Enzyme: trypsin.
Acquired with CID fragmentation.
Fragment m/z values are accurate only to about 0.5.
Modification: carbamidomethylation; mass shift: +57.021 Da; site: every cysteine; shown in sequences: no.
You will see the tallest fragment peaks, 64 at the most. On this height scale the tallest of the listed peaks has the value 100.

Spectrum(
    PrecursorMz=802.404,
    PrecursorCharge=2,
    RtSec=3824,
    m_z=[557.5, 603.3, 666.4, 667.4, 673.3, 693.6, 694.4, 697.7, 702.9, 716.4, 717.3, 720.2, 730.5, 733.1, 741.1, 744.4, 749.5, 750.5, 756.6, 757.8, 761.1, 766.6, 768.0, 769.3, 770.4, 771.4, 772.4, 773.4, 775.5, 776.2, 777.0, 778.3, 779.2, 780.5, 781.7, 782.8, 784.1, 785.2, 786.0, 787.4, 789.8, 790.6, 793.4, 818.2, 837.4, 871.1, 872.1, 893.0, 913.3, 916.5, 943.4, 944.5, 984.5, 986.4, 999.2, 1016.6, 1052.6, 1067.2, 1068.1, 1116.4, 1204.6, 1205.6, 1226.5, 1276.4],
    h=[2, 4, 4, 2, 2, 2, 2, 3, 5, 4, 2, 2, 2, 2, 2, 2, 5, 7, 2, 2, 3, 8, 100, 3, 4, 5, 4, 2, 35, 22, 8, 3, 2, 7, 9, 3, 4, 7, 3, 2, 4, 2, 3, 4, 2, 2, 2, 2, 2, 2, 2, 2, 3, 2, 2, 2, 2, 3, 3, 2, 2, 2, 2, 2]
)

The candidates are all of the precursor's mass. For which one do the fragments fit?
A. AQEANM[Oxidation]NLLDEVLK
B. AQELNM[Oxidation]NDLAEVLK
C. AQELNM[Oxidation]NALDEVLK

A, that is, AQEANM[Oxidation]NLLDEVLK. The number of matched b and y ions is 8 for A, 4 for B and 6 for C.

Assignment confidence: high, 99%
Identified fragments: y5 at 603.3, y6 at 716.4, y8 at 943.4, y10 at 1204.6, b7 at 775.5, b10 at 1116.4, b9-NH3 at 984.5, y6 iso1 at 717.3, y10 iso1 at 1205.6